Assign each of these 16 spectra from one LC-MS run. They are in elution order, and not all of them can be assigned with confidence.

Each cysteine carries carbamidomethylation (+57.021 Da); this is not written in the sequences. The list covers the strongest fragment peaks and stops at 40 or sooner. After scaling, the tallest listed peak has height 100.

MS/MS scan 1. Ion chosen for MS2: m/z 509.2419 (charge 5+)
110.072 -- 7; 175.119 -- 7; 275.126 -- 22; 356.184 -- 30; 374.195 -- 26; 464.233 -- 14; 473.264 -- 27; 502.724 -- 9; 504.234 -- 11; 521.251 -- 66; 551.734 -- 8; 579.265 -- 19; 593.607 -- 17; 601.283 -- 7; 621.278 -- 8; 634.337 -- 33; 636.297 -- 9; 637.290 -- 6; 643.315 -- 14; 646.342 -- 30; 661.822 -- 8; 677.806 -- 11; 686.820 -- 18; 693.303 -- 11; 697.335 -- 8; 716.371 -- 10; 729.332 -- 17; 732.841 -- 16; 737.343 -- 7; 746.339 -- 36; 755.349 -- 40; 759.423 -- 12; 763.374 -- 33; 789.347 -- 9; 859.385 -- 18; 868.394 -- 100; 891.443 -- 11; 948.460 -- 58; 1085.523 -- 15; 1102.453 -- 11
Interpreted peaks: 175.119 y1 +R | 464.233 y4 +GTM | 521.251 y5 +G | 634.337 y6 +L | 763.374 y7 +E | 891.443 y8 +Q | 948.460 y9 +G | 1085.523 y10 +H | 686.820 y13++ +SAE | 755.349 y14++ +H | 868.394 y16++ +PE | 579.265 y16+++ | 275.126 b2 +HH | 374.195 b3 +V | 473.264 b4 +V | 593.607 b16+++ | 677.806 y13-H2O++ | 859.385 y16-H2O++ | 356.184 b3-H2O | 110.072 imm H
Peptide: HHVVVSM(ox)PEHSAEHGQELGGTMR via the M+1 peak (confidence 0.99)
Calculated mass: 2540.1649 Da | Matched intensity: 70% | Neutral mass: 2541.173 Da (M+1 peak)

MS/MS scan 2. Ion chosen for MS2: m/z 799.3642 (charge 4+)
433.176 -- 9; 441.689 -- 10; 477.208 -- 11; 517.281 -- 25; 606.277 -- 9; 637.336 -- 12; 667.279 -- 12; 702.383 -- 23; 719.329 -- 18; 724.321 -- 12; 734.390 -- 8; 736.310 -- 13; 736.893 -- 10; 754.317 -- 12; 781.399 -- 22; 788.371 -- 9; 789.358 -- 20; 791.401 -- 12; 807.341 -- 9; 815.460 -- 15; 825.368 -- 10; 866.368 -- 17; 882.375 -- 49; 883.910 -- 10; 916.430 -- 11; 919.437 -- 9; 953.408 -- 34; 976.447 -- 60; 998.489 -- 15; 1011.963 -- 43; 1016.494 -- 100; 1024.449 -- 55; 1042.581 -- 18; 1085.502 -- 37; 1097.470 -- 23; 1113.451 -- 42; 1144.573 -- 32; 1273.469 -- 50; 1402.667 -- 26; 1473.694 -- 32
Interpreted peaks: 606.277 y5 | 919.437 y8 +AEL | 1016.494 y9 +P | 1144.573 y10 +K | 1402.667 y12 +EE | 1473.694 y13 +A | 976.447 y17++ | 1011.963 y18++ +A | 1085.502 y19++ +F | 667.279 b6 | 754.317 b7 +S | 882.375 b9 +AG | 441.689 b9++ | 953.408 b10 +A | 477.208 b10++ | 1024.449 b11 +A | 998.489 y9-H2O | 736.310 b7-H2O | 807.341 b8-H2O | 433.176 b9-NH3++
Peptide: NAHETNSAGAAFAGEYEAEEKPAELSEDQK via the M+1 peak (confidence 0.90)
Calculated mass: 3192.4120 Da | Matched intensity: 61% | Neutral mass: 3193.428 Da (M+1 peak)

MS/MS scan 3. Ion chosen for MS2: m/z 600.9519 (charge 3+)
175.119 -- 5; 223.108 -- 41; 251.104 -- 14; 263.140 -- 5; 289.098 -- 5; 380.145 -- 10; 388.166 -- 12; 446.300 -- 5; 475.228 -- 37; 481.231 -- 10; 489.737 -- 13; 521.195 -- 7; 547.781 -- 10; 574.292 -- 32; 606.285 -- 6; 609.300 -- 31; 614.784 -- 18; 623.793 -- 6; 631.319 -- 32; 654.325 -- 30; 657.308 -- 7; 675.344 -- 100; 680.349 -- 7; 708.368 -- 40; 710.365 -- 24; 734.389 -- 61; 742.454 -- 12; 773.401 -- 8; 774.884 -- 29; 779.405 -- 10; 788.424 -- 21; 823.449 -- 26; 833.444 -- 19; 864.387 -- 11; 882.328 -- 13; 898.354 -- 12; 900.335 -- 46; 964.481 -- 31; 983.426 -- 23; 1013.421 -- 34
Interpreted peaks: 175.119 y1 +R | 475.228 y4 +GNE | 574.292 y5 +V | 675.344 y6 +T | 788.424 y7 +I | 606.285 y11++ | 251.104 b2 +SY | 380.145 b3 +E | 900.335 b8 | 1013.421 b9 +I | 882.328 b8-H2O | 223.108 a2 | 521.195 int. PD(al)GNI
Peptide: SYELPDGNIITVGNER + an aluminium ion in place of three protons (+23.958 Da) (site open) (confidence 0.90)
Neutral mass: 1799.834 Da

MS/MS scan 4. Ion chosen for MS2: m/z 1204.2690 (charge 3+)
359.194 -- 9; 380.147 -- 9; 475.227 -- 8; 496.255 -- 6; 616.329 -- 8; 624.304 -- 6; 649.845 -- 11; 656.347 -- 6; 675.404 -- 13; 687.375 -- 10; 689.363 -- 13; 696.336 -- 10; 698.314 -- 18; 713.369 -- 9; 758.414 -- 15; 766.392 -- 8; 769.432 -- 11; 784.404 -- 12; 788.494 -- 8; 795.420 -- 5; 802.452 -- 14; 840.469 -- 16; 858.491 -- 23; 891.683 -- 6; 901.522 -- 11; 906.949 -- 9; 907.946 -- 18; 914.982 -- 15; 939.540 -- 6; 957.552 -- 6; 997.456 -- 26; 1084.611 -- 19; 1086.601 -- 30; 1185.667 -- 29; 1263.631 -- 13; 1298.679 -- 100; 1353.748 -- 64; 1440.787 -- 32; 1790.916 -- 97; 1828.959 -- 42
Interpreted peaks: 359.194 y3 +PDK | 616.329 y6 +GSL | 687.375 y7 +A | 758.414 y8 +A | 1084.611 y12 | 1185.667 y13 +T | 1353.748 y15 +PA | 1440.787 y16 +S | 1828.959 y20 | 914.982 y20++ | 1263.631 y27++ | 713.369 b9 | 784.404 b10 +A | 840.469 y9-NH3 | 696.336 b9-NH3 | 766.392 b10-H2O | 496.255 int. PGQNV
Peptide: ANGVAASAAAPTTPGQNVSDPGSFSPATGGLVAAGSLPDK via the M+2 peak (confidence 0.85)
Calculated mass: 3607.7754 Da | Matched intensity: 41% | Neutral mass: 3609.785 Da (M+2 peak)

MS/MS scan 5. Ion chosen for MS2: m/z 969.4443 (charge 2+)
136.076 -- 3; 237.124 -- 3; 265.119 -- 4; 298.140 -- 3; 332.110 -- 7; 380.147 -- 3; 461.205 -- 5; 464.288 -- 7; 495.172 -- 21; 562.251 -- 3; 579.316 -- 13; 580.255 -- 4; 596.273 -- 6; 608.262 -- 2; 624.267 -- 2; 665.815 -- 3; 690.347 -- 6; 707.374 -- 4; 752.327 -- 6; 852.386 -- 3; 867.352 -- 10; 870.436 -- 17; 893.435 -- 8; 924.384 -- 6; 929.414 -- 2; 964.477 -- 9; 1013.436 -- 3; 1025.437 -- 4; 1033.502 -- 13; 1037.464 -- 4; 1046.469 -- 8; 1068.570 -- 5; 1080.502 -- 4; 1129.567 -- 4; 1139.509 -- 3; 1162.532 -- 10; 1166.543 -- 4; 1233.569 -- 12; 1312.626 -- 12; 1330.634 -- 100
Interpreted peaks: 464.288 y4 | 579.316 y5 +N(deam) | 707.374 y6 +Q | 870.436 y7 +Y | 1033.502 y8 +Y | 1162.532 y9 +E | 1233.569 y10 +A | 1330.634 y11 +P | 665.815 y11++ | 265.119 b2 +YT | 380.147 b3 +D | 495.172 b4 +D | 608.262 b5 +I | 690.347 y6-NH3 | 1312.626 y11-H2O | 237.124 a2 | 298.140 int. PAE | 332.110 int. TDD | 461.205 int. PAEY | 624.267 int. PAEYY | 752.327 int. PAEYYQ | 136.076 imm Y
Peptide: YTDDIPAEYYQN(deam)GIFK (confidence 0.99)
Calculated mass: 1936.8731 Da | Mass error: +0.5 ppm | Matched intensity: 74% | Neutral mass: 1936.874 Da

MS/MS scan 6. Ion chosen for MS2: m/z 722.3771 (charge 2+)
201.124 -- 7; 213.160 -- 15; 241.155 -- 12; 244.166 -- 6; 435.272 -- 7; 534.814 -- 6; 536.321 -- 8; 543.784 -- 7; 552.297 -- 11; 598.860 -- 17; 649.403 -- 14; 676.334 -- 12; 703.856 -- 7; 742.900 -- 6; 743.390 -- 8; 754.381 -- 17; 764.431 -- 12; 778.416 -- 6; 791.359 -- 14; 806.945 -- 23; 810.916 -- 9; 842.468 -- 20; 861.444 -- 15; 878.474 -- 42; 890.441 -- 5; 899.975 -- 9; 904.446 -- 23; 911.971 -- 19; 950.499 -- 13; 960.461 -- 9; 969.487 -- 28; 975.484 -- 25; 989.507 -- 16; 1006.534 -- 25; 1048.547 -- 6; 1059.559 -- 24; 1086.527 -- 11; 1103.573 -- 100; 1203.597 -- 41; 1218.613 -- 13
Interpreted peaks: 244.166 y2 +PK | 676.334 y6 | 791.359 y7 +D | 904.446 y8 +L | 975.484 y9 +A | 1203.597 y11 +VE | 241.155 b2 +(+26)-TL | 213.160 a2
Peptide: (+26)-TLVEALDTMEAPK (confidence 0.60)
Neutral mass: 1442.740 Da

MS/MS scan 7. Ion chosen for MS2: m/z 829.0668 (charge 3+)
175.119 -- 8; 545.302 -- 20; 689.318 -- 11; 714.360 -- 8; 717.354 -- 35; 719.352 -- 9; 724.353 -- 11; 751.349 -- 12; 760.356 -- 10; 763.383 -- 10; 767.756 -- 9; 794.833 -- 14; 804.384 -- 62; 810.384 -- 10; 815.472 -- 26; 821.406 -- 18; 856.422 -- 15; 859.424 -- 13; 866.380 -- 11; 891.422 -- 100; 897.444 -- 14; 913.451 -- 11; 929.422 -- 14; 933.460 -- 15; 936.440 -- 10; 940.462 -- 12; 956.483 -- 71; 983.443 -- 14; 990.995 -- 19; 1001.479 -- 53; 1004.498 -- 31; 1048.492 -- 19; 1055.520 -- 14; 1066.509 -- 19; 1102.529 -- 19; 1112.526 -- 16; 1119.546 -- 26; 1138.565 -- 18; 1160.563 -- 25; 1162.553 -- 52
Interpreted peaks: 175.119 y1 +R | 545.302 y5 | 717.354 y7 +GD | 804.384 y8 +S | 891.422 y9 +S | 1004.498 y10 +L | 1119.546 y11 +D | 810.384 b9 | 1162.553 b12-NH3
Peptide: GTSLPDPAAQLQDADLSSGDLAADR via the M+1 peak (confidence 0.70); or GTSLPDPAAQLQ(deam)DADLSSGDLAADR (confidence 0.10); or GTSLPDPAAQ(deam)LQDADLSSGDLAADR (confidence 0.10)
Neutral mass: 2484.179 Da (M+1 peak)

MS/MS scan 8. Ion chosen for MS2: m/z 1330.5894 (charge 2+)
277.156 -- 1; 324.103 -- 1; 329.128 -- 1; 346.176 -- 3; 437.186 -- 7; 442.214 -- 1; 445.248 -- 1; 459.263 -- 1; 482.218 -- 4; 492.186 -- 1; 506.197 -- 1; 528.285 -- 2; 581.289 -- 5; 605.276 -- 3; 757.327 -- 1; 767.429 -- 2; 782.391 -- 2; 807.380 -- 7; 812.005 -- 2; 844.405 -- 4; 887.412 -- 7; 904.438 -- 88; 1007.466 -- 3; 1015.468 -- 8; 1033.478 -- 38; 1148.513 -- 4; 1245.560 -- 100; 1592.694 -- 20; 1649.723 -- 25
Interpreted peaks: 482.218 y3 +CFR | 581.289 y4 +V | 807.380 y6 +PE | 904.438 y7 +P | 1033.478 y8 +E | 1148.513 y9 +D | 1245.560 y10 +P | 1592.694 y13 +PSY | 1649.723 y14 +G | 277.156 b2 +IY | 437.186 b3 +C | 887.412 y7-NH3 | 1015.468 y8-H2O | 605.276 b5-H2O | 324.103 int. YC
Peptide: IYCVSINCGPSYPDEPPEVCFR via the M+1 peak (confidence 0.98)
Calculated mass: 2658.1553 Da | Matched intensity: 93% | Neutral mass: 2659.164 Da (M+1 peak)

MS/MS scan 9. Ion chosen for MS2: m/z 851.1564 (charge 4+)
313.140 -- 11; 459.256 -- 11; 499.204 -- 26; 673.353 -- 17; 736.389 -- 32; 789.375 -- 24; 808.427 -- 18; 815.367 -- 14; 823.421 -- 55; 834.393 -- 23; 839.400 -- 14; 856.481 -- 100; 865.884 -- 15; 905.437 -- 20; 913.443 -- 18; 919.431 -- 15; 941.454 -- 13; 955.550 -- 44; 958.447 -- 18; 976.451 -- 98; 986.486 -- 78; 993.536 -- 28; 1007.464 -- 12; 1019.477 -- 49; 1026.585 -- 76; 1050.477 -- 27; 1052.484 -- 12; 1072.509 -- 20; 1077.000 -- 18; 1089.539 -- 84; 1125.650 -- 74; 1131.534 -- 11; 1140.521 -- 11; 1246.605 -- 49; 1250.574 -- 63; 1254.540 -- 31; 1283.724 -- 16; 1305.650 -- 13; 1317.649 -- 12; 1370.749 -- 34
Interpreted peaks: 736.389 y6 | 823.421 y7 +S | 986.486 y8 +Y | 1246.605 y10 +PY | 913.443 y15++ | 1019.477 y17++ +PD | 1077.000 y18++ +D | 1250.574 y21++ +PSY | 1131.534 y9-H2O | 976.451 b17-H2O++ | 673.353 int. PVVYVD
Peptide: DLPVVYVDPSYDPDKHEANPYYSPTDYIK via the M+1 peak (confidence 0.90)
Calculated mass: 3399.5823 Da | Matched intensity: 37% | Neutral mass: 3400.596 Da (M+1 peak)

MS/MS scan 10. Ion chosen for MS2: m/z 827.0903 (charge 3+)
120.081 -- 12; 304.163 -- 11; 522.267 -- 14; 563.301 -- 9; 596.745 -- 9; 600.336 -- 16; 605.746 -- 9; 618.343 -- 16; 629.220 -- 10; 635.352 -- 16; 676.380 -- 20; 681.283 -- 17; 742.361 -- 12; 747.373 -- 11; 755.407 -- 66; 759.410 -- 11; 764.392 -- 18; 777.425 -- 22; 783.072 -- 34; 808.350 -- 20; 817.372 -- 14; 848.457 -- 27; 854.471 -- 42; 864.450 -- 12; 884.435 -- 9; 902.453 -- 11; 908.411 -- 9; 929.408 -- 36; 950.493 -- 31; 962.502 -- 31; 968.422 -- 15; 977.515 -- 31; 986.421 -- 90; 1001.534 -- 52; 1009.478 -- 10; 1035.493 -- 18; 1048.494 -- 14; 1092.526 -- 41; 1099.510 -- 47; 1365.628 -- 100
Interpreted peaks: 618.343 y5 | 755.407 y6 +H | 854.471 y7 +V | 1001.534 y8 +F | 902.453 y16++ | 563.301 b5 | 676.380 b6 +I | 777.425 b7 +T | 848.457 b8 +A | 977.515 b9 +E | 1092.526 b10 +D | 1365.628 b13 +GTD | 600.336 y5-H2O | 759.410 b7-H2O | 120.081 imm F
Peptide: (+26)-KGFGFITAEDGTDLFVHQTEIK (confidence 0.50)
Neutral mass: 2478.249 Da

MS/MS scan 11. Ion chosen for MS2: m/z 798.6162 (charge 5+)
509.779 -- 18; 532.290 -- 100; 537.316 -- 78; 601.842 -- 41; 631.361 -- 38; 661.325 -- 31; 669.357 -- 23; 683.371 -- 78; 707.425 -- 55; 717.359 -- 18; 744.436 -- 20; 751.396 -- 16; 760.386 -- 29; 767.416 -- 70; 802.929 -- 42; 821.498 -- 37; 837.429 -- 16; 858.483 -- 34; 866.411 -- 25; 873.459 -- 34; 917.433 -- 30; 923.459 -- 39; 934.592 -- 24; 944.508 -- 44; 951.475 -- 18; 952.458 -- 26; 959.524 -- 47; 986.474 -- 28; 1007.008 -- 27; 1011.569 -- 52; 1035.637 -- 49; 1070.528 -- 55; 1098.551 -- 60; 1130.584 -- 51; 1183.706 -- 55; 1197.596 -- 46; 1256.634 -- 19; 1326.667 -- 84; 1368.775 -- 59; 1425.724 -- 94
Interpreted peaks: 1011.569 y9 | 1326.667 y12 +AED | 1425.724 y13 +V | 1007.008 y19++ | 509.779 b9++ | 601.842 b11++ +IA | 683.371 b12++ +Y | 767.416 b14++ +PA | 802.929 b15++ +A
Peptide: HVLVVGEFHIAYPAAATAQGGNM(ox)LVVAEDPVSHSPIFK via the M+1 peak (confidence 0.55)
Neutral mass: 3988.045 Da (M+1 peak)

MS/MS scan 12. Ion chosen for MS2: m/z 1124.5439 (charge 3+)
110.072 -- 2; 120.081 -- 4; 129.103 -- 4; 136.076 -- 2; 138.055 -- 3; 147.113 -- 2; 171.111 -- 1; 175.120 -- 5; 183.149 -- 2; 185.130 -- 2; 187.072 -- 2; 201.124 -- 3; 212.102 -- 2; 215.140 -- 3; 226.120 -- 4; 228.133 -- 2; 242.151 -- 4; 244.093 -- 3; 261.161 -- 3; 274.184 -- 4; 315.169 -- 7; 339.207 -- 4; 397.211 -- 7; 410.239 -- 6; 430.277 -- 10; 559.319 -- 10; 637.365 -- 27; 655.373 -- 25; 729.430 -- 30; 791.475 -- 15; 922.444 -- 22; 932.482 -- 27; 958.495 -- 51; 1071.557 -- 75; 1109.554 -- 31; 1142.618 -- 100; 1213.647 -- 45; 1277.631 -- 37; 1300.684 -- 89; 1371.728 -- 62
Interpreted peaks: 175.120 y1 +R | 274.184 y2 +V | 430.277 y4 +GV | 559.319 y5 +E | 729.430 y7 +AV | 958.495 y9 +ND | 1142.618 y11 +AL | 1213.647 y12 +A | 1300.684 y13 +S | 1371.728 y14 +A | 228.133 b2 +QV | 315.169 b3 +S | 655.373 b6 +VQL | 397.211 b4-NH3 | 637.365 b6-H2O | 171.111 int. AV | 185.130 int. AL | 187.072 int. DA | 242.151 int. QL | 244.093 int. DQ
Peptide: QVSVQLPEIDMEEDQDAAASAALNDAVEGVVR via the M+2 peak (confidence 0.80); or QVSVQLPEIDMEEDQ(deam)DAAASAALNDAVEGVVR via the M+1 peak (confidence 0.10)
Neutral mass: 3370.610 Da (M+2 peak)

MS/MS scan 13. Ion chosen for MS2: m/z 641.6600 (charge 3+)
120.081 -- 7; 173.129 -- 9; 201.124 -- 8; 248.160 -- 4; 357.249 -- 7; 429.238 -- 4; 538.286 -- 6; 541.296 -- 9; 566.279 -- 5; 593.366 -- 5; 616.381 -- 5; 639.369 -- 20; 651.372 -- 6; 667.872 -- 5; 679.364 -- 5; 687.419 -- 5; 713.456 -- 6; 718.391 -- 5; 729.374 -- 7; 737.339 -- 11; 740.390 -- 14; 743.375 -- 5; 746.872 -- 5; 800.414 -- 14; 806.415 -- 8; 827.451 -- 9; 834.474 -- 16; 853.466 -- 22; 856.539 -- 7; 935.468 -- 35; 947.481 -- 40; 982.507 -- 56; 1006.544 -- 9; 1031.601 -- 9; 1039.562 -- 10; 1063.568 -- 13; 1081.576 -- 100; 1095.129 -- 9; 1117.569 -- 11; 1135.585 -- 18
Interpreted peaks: 357.249 y3 +PLK | 729.374 y6 +EEN | 800.414 y7 +A | 947.481 y8 +F | 593.366 b6-H2O | 740.390 b7-H2O | 120.081 imm F
Peptide: PIVSTIM(ox)SMFAEENPLK (confidence 0.50); or PIVSTIMSM(ox)FAEENPLK (confidence 0.35)
Neutral mass: 1921.958 Da

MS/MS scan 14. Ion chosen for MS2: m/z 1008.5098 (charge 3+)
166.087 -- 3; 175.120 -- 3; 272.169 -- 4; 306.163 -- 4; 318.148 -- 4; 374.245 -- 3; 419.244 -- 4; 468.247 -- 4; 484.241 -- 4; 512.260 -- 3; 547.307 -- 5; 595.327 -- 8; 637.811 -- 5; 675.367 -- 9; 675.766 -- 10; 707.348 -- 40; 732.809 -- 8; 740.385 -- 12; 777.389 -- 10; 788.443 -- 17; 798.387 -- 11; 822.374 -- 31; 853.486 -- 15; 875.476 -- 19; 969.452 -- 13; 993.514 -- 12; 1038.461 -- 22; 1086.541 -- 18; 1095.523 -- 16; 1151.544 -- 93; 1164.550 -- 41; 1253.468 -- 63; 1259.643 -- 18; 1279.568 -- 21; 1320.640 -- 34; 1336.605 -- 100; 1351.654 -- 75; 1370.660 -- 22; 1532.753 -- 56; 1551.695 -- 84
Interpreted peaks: 175.120 y1 +R | 306.163 y2 +M | 419.244 y3 +L | 547.307 y4 +Q | 675.367 y5 +Q | 788.443 y6 +L | 875.476 y7 +S | 1164.550 y9 +CE | 1279.568 y10 +D | 1336.605 y11 +G | 1551.695 y13 +SQ | 740.385 b7 | 853.486 b8 +L
Peptide: LQEQGIALLASLYASQGDCESLQQLMR via the M+1 peak (confidence 0.99)
Calculated mass: 3021.4900 Da | Matched intensity: 36% | Neutral mass: 3022.508 Da (M+1 peak)

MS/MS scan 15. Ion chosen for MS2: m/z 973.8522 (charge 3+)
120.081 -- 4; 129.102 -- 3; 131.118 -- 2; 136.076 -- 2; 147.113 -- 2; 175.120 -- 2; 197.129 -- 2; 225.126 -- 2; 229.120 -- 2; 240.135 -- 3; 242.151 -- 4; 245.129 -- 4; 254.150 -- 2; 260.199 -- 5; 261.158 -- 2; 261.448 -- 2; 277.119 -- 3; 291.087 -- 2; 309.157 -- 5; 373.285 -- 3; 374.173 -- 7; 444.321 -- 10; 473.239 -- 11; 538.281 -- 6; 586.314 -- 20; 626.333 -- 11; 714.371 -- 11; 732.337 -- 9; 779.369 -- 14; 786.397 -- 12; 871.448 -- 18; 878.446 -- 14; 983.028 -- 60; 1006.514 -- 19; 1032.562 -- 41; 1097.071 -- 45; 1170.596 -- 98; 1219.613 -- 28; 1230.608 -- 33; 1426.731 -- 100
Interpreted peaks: 147.113 y1 +K | 260.199 y2 +L | 373.285 y3 +L | 444.321 y4 +A | 983.028 y18++ | 1032.562 y19++ +V | 1097.071 y20++ +E | 242.151 b2 +LQ | 129.102 y1-H2O | 225.126 b2-NH3 | 229.120 int. EV | 245.129 int. PF | 277.119 int. FE | 374.173 int. PFE | 473.239 int. PFEV | 120.081 imm F | 136.076 imm Y
Peptide: LQGPSPFEVLLSEAGGQRPYFSN(deam)ALLK (confidence 0.85)
Calculated mass: 2918.5178 Da | Mass error: +5.8 ppm | Matched intensity: 34% | Neutral mass: 2918.535 Da

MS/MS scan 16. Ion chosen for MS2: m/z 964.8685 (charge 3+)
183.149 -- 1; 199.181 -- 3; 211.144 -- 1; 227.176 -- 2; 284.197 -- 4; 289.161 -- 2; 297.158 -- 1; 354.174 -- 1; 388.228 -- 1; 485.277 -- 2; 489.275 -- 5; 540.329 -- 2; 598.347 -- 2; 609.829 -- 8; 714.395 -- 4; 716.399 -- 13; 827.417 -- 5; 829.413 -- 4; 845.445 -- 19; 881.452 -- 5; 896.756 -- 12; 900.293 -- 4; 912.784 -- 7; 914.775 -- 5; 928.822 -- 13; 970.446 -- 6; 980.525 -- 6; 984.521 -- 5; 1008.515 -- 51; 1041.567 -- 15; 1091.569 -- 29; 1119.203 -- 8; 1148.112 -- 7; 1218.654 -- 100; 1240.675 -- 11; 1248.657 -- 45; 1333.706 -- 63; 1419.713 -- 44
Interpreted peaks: none
Peptide: not identified
Neutral mass: 2891.584 Da

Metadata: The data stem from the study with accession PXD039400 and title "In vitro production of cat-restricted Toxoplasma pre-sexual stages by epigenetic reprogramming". The study's record names Homo sapiens and Toxoplasma gondii RH. Sample conditions: strain: RH AP2XII-1 mAID / AP2XI-2 mAID; material: infected human foreskin fibroblast cells; genotype: AP2XII-1 and AP2XI-2 conditional double knockdown (auxin-inducible degron); treatment: indole-3-acetic acid (AP2 depletion); time: 48 h; medium: DMEM with 10% fetal bovine serum. Protein cleavage by trypsin. Acquisition instrument: Q Exactive HF.